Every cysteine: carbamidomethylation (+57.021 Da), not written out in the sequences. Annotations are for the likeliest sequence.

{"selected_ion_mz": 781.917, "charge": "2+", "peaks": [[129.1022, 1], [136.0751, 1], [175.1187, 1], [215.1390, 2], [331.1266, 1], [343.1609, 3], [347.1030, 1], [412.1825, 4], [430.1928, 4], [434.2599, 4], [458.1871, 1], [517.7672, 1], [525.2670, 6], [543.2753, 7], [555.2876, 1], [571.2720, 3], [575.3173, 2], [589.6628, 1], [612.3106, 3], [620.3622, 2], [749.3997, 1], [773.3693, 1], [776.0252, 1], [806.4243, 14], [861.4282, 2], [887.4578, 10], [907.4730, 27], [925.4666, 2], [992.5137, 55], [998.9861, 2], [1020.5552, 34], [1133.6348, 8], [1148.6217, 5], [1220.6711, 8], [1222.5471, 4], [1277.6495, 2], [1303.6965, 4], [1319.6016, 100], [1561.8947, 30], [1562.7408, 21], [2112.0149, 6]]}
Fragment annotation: {"y4": 434.2599, "y6 +SV": 620.3622, "y7 +E": 749.3997, "y8 +G": 806.4243, "y9 +T": 907.4730, "y10 +L": 1020.5552, "y11 +I": 1133.6348, "y12 +S": 1220.6711, "b3 +VDQ": 343.1609, "b4 +S": 430.1928, "b5 +I": 543.2753, "y1-H2O": 129.1022, "b4-H2O": 412.1825, "b5-H2O": 525.2670, "b9-H2O": 925.4666, "int DQS": 331.1266}
Peptide matches:
1. VDQSILTGESVSVTK (0.99)
Molecular formula: C66H115N17O26; Theoretical neutral mass: 1561.8199 Da; Explained intensity: 32%; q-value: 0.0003

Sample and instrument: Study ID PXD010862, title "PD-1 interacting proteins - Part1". Sample source (organism): Mus musculus. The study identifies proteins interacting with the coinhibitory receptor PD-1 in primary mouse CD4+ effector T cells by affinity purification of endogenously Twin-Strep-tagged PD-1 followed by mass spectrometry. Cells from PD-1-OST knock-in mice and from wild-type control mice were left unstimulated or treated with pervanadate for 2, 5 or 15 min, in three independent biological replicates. Sample details: material: CD4+ effector T cells; extract: Strep-Tactin affinity purification of PD-1 complexes. The proteins underwent trypsin digestion. Data acquired on Orbitrap Fusion Lumos. Note that fragments of known charge are reported as if singly charged.